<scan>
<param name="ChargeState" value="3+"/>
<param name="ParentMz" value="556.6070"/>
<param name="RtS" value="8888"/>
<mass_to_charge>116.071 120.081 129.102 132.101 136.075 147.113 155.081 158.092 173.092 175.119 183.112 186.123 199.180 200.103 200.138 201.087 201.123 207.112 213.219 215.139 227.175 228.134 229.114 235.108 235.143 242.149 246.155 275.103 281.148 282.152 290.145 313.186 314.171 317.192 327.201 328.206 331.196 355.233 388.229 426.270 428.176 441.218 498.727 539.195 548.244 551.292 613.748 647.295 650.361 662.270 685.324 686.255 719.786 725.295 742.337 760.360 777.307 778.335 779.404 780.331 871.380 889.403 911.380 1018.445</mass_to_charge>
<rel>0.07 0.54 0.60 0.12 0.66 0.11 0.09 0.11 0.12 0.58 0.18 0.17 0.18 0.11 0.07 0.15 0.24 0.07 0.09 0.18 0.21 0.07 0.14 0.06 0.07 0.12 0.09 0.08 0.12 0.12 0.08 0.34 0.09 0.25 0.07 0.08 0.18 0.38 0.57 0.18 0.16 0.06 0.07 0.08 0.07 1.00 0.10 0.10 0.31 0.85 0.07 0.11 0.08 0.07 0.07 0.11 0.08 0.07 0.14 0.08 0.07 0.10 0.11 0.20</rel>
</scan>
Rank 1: FGKPGASDEEVYAAAR
Probability: 0.99
Modified residues: none
Elemental formula: C73H110N20O25
Theoretical neutral mass: 1666.7951 Da
Precursor error: +2.4 ppm
Share of listed intensity explained: 44%
Bond coverage: 8 of 15
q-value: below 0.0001
Protein: Mitochondrial potassium channel ATP-binding subunit (ABCB8, U3F3I1)
Taxon: Callithrix jacchus
Assigned peaks:
  175.119 y1
  246.155 y2
  317.192 y3
  388.229 y4
  551.292 y5
  650.361 y6
  779.404 y7
  760.360 b8
  889.403 b9
  1018.445 b10
  158.092 y1-NH3
  207.112 b4-NH3^2
  155.081 internal-PG
  186.123 internal-GK
  235.108 internal-YA
  428.176 internal-PGASD
  120.081 immonium F
  136.075 immonium Y

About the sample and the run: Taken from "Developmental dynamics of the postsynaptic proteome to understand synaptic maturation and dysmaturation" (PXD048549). The study's record names Callithrix jacchus and Mus musculus. Postsynaptic density purified by differential and sucrose gradient centrifugation; reduction, carboxymethylation, desalting, trypsin digestion; nano-LC C18 250 min gradient on Q Exactive HF-X, positive mode, top-10 data-dependent acquisition, label-free quantification. Proteins were cut into peptides with trypsin. Tandem mass spectra were obtained on Q Exactive HF-X by means of HCD fragmentation.